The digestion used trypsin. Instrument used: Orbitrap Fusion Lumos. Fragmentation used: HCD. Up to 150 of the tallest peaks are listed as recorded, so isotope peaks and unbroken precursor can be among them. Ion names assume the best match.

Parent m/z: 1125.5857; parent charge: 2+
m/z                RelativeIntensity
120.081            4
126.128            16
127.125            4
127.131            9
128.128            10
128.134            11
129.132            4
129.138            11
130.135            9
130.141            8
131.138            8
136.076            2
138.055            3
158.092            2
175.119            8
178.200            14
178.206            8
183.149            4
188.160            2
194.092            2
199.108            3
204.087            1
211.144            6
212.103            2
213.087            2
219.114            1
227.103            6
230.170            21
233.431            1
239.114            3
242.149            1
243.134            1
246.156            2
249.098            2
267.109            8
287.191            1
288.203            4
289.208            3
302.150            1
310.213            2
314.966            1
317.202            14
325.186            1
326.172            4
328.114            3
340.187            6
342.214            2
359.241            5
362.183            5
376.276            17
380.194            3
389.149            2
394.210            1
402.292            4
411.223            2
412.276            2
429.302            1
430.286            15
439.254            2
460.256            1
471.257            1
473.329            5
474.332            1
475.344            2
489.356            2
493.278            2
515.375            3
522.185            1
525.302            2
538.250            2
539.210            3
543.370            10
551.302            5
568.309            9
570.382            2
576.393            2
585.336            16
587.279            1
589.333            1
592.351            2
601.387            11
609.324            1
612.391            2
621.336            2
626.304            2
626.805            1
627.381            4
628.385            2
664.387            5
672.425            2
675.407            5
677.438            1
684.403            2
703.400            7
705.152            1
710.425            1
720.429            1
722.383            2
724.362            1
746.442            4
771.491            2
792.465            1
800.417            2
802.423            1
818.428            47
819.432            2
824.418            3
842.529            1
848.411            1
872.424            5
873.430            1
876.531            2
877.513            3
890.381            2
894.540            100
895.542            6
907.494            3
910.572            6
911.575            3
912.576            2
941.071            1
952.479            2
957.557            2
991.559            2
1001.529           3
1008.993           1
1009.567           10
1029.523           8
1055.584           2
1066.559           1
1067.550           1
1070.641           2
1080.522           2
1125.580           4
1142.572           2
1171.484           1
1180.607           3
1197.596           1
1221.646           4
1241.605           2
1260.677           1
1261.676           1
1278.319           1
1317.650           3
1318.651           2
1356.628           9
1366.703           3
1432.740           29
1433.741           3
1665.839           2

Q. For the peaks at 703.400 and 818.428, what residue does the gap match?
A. The difference is 115.028, which corresponds to aspartate (D), residue mass 115.027.

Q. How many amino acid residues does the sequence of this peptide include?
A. Length: 18 residues.

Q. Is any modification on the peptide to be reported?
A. Yes, record a TMT 6/10/11-plex tag on the N-terminus and carbamidomethylation on C4.

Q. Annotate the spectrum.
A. 175.119 = y1+ +R, 246.156 = y2+ +A, 359.241 = y3+ +I, 585.336 = y5+ +PE, 684.403 = y6+ +V, 894.540 = y8+ +PL, 1009.567 = y9+ +D, 1221.646 = y11+ +PD, 1432.740 = y13+ +PN, 317.202 = b1+ +[TMT6plex]-S, 430.286 = b2+ +L, 543.370 = b3+ +L, 703.400 = b4+ +C[Carbamidomethyl], 818.428 = b5+ +D, 1029.523 = b7+ +PN, 1241.605 = b9+ +PD, 1356.628 = b10+ +D, 1665.839 = b13+ +PLV, 158.092 = y1-NH3+, 342.214 = y3-NH3+, 471.257 = y4-NH3+, 568.309 = y5-NH3+, 876.531 = y8-H2O+, 877.513 = y8-NH3+, 991.559 = y9-H2O+, 412.276 = b2-H2O+, 800.417 = b5-H2O+, 402.292 = a2+, 515.375 = a3+, 675.407 = a4+, 1001.529 = a7+, 1125.580 = precursor++, 183.149 = PL-CO internal, 199.108 = PE-CO internal, 211.144 = PL internal, 212.103 = PN internal, 213.087 = DP internal, 227.103 = PE internal, 243.134 = EI internal, 310.213 = PLV internal, 326.172 = DPL internal, 328.114 = PDD internal, 340.187 = PEI internal, 389.149 = LC[Carbamidomethyl]D internal, 411.223 = PEIA internal, 439.254 = LVPE internal, 538.250 = PDDPL internal, 539.210 = PNPDD internal, 230.170 = intact tag, 126.128 = reporter ion, 127.125 = reporter ion, 127.131 = reporter ion, 128.128 = reporter ion, 128.134 = reporter ion, 129.132 = reporter ion, 129.138 = reporter ion, 130.135 = reporter ion, 130.141 = reporter ion, 131.138 = reporter ion, 819.432 = b5+ isotope, 895.542 = y8+ isotope, 1433.741 = y13+ isotope

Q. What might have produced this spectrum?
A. [TMT6plex]-SLLC[Carbamidomethyl]DPNPDDPLVPEIAR [99%]

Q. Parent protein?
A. Ubiquitin-conjugating enzyme E2 D2 (Ube2d2, P62838), residues 108 to 125 (not unique: other genes encoding it, 1).

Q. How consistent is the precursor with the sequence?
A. Theory gives m/z 1125.5855; the error is then +0.2 ppm.

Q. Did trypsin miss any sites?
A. Missed cleavages: none.